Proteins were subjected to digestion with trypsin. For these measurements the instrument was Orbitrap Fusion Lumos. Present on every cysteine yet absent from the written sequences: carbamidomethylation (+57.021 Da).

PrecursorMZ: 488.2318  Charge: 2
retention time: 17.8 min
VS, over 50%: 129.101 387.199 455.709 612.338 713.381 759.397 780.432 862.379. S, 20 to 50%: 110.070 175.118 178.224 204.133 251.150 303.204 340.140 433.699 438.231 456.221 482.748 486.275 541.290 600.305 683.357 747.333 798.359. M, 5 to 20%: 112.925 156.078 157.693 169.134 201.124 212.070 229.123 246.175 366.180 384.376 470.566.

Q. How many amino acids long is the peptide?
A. The peptide has 8 residues.

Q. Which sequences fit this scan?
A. IDM[Oxidation]NVPDR (99%)

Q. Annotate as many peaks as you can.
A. y1 = 175.118 | a2 = 201.124 | b2 = 229.123 | y3 = 387.199 | y4 = 486.275 | y5 = 600.305 | y6 = 747.333 | y7 = 862.379

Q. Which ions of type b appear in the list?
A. b2.

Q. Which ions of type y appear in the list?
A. y1, y3, y4, y5, y6 and y7.

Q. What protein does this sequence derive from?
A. Transport and Golgi organization protein 11 (Tango11, Q961C9), residues 67 to 74.

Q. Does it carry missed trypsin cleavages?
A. There are none.